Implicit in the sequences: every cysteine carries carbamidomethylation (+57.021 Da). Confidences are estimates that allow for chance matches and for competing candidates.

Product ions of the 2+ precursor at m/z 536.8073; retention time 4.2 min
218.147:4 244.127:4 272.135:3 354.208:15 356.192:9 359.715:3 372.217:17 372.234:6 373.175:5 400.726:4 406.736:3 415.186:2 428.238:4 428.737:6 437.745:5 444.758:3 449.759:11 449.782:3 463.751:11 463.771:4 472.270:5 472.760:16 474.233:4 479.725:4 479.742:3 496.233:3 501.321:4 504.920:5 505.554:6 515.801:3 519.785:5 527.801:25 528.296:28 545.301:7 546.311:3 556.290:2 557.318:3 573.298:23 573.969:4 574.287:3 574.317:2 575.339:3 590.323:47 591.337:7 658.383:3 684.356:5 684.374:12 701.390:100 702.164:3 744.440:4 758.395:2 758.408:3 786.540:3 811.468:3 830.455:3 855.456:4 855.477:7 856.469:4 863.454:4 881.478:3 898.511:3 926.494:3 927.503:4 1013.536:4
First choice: RDTTVKPGAK 98%
Cleavages seen: 6 of 9
Species: Homo sapiens
Specificity: one end was not made by the enzyme
Marked peaks:
- y2, 218.147
- b2, 272.135
- b8 2+, 428.238
- y9-H2O 2+, 449.759
- b9 2+, 463.751
- b4, 474.233
- precursor-H2O 2+, 527.801
- precursor-NH3 2+, 528.296
- a5, 545.301
- b5, 573.298
- b6-NH3, 684.374
- b6, 701.390
- b8, 855.477
- y9-H2O, 898.511
- b9, 926.494
- b9 M+1, 927.503

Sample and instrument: The material is from Homo sapiens. Proteolysis: trypsin. The mass spectrometer was autoflex.